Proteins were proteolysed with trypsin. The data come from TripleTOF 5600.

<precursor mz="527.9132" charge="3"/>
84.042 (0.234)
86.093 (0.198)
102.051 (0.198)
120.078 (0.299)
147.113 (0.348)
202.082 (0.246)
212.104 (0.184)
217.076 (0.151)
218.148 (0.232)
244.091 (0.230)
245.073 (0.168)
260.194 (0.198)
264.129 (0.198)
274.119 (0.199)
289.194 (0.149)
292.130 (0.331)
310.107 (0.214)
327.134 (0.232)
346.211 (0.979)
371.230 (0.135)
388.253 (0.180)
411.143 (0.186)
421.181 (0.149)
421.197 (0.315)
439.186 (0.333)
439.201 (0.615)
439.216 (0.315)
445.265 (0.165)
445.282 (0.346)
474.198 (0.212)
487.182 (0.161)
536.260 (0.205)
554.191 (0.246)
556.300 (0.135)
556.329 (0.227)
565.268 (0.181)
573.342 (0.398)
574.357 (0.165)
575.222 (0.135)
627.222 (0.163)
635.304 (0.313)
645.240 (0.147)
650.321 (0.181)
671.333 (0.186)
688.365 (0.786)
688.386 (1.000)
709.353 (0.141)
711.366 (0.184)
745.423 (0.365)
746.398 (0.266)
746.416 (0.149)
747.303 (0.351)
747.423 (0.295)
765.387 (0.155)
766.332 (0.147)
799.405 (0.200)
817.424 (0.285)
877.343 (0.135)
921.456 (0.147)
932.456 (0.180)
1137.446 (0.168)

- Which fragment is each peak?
  y1 +K at 147.113 | y2 +A at 218.148 | y3 +A at 289.194 | y4 +G at 346.211 | y5 +V at 445.282 | y6 +Q at 573.342 | y7 +D at 688.365 | y8 +E at 817.424 | b2 +QY at 292.130 | b3 +F at 439.201 | b4 +P at 536.260 | b9 at 1137.446 | y6-NH3 at 556.300 | y7-NH3 at 671.333 | y8-H2O at 799.405 | b2-H2O at 274.119 | b3-H2O at 421.181 | b6-H2O at 747.303 | b7-NH3 at 877.343 | int(PND) at 327.134 | int(FPND) at 474.198 | Imm-F at 120.078

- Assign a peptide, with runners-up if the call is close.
  QYFPNDEDQVGAAK
Assignment confidence: high, 99%

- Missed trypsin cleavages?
  No.

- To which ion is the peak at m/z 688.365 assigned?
  The signal at m/z 688.365 corresponds to y7, namely the last 7 residues (DQVGAAK), charge 1+.

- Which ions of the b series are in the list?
  b2, b3, b4 and b9.

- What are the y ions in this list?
  y1, y2, y3, y4, y5, y6, y7 and y8.